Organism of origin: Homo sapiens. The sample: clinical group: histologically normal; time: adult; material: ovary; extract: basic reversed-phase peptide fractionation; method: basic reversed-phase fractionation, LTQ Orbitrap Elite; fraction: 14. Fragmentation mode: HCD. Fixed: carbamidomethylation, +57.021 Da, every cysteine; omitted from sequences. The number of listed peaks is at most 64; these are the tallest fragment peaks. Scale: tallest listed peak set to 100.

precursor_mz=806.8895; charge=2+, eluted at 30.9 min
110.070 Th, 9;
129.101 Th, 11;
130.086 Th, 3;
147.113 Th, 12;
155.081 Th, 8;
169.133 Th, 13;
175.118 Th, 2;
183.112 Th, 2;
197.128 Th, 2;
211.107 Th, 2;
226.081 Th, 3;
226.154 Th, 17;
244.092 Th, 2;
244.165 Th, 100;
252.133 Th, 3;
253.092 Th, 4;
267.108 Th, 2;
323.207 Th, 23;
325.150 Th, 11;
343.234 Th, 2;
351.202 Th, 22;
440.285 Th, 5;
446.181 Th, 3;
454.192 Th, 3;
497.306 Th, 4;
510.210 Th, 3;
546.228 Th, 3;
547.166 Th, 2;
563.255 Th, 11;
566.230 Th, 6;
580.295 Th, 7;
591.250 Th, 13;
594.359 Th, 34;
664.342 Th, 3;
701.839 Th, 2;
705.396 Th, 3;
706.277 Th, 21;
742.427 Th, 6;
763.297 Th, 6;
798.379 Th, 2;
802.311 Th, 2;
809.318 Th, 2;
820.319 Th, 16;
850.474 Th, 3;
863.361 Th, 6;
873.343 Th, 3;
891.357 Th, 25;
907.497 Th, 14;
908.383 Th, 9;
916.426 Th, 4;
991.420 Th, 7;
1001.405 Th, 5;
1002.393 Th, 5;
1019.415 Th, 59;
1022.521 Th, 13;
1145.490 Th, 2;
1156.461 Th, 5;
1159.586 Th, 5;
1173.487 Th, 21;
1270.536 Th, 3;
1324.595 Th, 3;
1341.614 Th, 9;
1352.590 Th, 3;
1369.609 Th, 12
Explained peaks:
* 244.17 = y2
* 1019.42 = b10
* 594.36 = y6
* 891.36 = b9
* 351.20 = int PGPV
* 1173.49 = b12
* 706.28 = b6
* 226.15 = y2-18
* 820.32 = b8
* 907.50 = y10
* 591.25 = b5
* 1022.52 = y11
* 169.13 = int PV-28
* 147.11 = y1
* 1369.61 = b14
* 563.26 = a5
* 325.15 = b3
* 129.10 = y1-18
* 110.07 = imm. H
* 1341.61 = a14
* 155.08 = int PG
* 580.30 = y12^2
* 991.42 = a10
* 863.36 = a9
* 763.30 = b7
* 1001.41 = b10-18
* 1159.59 = y12
* 1002.39 = b10-17
* 440.29 = y4
* 1156.46 = b12-17
* 497.31 = y5
* 253.09 = int HD
* 252.13 = int PGP
* 1352.59 = b14-17
* 510.21 = b10^2
* 226.08 = int NE-18
* 130.09 = y1-17
* 454.19 = b4
* 873.34 = b9-18
* 705.40 = y7-17
* 446.18 = b9^2
* 1270.54 = b13
* 850.47 = y9
* 244.09 = int NE
* 211.11 = b2
* 1145.49 = a12
* 183.11 = a2
* 798.38 = precursor-17^2
* 197.13 = int PV
* 802.31 = b8-18
* 701.84 = y14^2
* 267.11 = int EH
* 343.23 = y3
Ranking: {"(pyro)-QVNEHDGGAQPGPVPK": "99%"}
Formula: C69H105N21O24 | Calculated mass: 1611.7641 Da | Mass error: +0.2 ppm | Cleavages seen: 14 of 15 | From protein: Wolframin (WFS1, O76024) | Observed mass: 1611.764 Da